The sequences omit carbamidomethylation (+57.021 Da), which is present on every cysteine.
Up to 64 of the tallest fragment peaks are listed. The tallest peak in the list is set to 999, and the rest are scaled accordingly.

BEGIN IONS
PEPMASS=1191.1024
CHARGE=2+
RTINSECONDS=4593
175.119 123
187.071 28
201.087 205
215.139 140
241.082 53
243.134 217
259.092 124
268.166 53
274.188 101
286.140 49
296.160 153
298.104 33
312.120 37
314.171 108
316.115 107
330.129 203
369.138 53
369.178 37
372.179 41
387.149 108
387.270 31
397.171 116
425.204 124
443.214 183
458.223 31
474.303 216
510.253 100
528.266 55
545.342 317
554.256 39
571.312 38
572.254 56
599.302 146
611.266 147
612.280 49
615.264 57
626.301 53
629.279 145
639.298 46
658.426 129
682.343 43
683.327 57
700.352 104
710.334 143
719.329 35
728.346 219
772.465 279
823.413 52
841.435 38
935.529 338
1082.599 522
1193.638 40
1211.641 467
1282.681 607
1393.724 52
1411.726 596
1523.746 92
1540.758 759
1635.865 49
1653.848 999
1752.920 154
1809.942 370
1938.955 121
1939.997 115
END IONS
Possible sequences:
  ELAEEGVLEEAEFYNIASLVR: 0.99
PTMs: none; Formula: C106H165N25O37; Calculated monoisotopic mass: 2380.1798 Da; Mass error: +4.4 ppm; Explained intensity: 87%; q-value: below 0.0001; Precursor neutral mass: 2380.190 Da; Residues whose order the peaks leave open: E1-L2
Fragment annotation: 1653.848 y(14) | 1540.758 y(13) | 1282.681 y(11) | 1411.726 y(12) | 1082.599 y(9) | 1211.641 y(10) | 1809.942 y(16) | 935.529 y(8) | 545.342 y(5) | 772.465 y(7) | 728.346 b(7) | 243.134 b(2) | 474.303 y(4) | 201.087 int(AE) | 330.129 int(AEE) | 443.214 b(4) | 1752.920 y(15) | 296.160 b(3)-H2O | 611.266 b(6)-H2O | 629.279 b(6) | 710.334 b(7)-H2O | 215.139 a(2) | 658.426 y(6) | 425.204 b(4)-H2O | 259.092 int(EE) | 175.119 y(1) | 387.149 int(AEEG) | 314.171 b(3) | 316.115 int(EEG) | 700.352 a(7) | 274.188 y(2) | 1523.746 y(13)-NH3 | 572.254 b(5) | 241.082 int(EE-H2O) | 1393.724 y(12)-H2O | 823.413 b(8)-H2O | 286.140 int(EGV) | 372.179 int(LEE) | 1193.638 y(10)-H2O | 841.435 b(8) | 312.120 int(AEE-H2O) | 298.104 int(EEG-H2O) | 387.270 y(3) | 187.071 int(EG)

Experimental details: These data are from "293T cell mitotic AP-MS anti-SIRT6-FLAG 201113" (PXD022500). Source species: Homo sapiens. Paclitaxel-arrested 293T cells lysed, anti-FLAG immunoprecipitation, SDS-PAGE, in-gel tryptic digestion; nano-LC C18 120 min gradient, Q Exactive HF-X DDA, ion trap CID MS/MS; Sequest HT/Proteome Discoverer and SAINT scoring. The sample: strain: HEK293T; material: cells; treatment: paclitaxel (mitotic arrest); time: mitosis; medium: DMEM with 10% fetal bovine serum; extract: anti-FLAG immunoprecipitation, in-gel digest. Protease used: trypsin. Fragmentation was done with HCD.